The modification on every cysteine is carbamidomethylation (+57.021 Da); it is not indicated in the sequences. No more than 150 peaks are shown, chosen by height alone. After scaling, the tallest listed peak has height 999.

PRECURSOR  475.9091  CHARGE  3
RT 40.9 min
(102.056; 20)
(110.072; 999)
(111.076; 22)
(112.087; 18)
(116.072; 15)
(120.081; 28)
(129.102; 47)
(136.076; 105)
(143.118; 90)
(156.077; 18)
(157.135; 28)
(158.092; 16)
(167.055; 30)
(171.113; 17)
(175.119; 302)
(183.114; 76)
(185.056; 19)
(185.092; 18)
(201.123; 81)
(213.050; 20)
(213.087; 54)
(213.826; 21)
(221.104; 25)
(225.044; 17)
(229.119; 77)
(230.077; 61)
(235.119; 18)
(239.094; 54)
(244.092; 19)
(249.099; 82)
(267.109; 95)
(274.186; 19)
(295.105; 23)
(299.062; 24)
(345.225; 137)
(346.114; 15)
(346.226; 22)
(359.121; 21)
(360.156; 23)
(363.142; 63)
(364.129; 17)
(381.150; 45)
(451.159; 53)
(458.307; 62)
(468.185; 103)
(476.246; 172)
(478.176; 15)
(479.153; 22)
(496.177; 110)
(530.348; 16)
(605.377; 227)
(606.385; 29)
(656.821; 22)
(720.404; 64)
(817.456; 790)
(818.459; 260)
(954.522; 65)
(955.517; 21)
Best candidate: IDNEHPDFIAVR
Confidence: 99%
Mods: none
Formula: C63H96N18O20
Calculated mass: 1424.7048 Da
Share of listed intensity explained: 81%
Backbone bonds with an ion: 10 of 11
Measured neutral mass: 1424.705 Da
Order not fixed by the main ion series: N3-E4
Explained peaks: 102.056 is immonium E, 110.072 is immonium H, 111.076 is immonium H iso1, 112.087 is immonium R-NH3, 120.081 is immonium F, 143.118 is int AV-CO, 158.092 is y1-NH3, 171.113 is int AV, 175.119 is y1, 185.092 is int PD-CO, 201.123 is a2, 213.087 is int PD, 229.119 is b2, 230.077 is int DN, 235.119 is int HP, 244.092 is int NE, 249.099 is int EH-H2O, 267.109 is int EH, 274.186 is y2, 345.225 is y3, 346.226 is y3 iso1, 359.121 is int DNE, 360.156 is int PDF, 363.142 is int NEH-H2O, 381.150 is int NEH, 458.307 is y4, 496.177 is int DNEH, 605.377 is y5, 606.385 is y5 iso1, 656.821 is y11++, 720.404 is y6, 817.456 is y7, 818.459 is y7 iso1, 954.522 is y8

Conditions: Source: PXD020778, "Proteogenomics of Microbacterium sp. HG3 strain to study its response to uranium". The sample originates from Microbacterium sp. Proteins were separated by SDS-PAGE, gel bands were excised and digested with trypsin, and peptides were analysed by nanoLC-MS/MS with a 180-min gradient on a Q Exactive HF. Recorded for this sample: strain: HG3. The digest was prepared with trypsin. Instrument | Q Exactive HF.